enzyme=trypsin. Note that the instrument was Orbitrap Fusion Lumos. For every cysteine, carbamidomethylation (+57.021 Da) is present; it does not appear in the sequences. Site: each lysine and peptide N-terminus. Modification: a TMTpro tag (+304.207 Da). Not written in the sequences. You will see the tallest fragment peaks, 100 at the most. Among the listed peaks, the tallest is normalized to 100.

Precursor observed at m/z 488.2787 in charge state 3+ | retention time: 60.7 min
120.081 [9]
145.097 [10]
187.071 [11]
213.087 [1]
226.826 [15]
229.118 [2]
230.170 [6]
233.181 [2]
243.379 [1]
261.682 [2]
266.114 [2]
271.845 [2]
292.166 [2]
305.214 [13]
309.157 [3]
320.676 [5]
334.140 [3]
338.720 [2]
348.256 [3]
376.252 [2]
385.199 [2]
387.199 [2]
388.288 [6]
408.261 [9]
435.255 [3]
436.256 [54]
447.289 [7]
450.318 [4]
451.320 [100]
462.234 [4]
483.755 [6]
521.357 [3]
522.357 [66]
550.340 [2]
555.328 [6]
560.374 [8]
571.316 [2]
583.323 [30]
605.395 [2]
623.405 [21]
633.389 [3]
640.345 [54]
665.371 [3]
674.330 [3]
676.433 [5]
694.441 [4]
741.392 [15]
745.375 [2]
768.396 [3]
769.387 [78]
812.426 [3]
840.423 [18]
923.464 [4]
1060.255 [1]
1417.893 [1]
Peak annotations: 451.320 (y1), 522.357 (y2), 261.682 (y2 2+), 623.405 (y3), 694.441 (y4), 436.256 (b1), 583.323 (b2), 640.345 (b3), 769.387 (b4), 840.423 (b5), 605.395 (y3-H2O), 676.433 (y4-H2O), 338.720 (y4-H2O 2+), 923.464 (b6-H2O), 408.261 (a1), 555.328 (a2), 741.392 (a4), 812.426 (a5), 187.071 (internal GE), 334.140 (internal FGE), 120.081 (imm. F), 305.214 (tag ion)
Matches:
#1 MFGEATAK - very high
Formula: C53[13C]14H109N11[15N]4O18S
Precursor mass error: -0.3 ppm
Intensity explained: 81%
Cleavages seen: 7 of 7
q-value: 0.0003
Neutral mass: 1461.814 Da
Order not fixed by the main ion series: none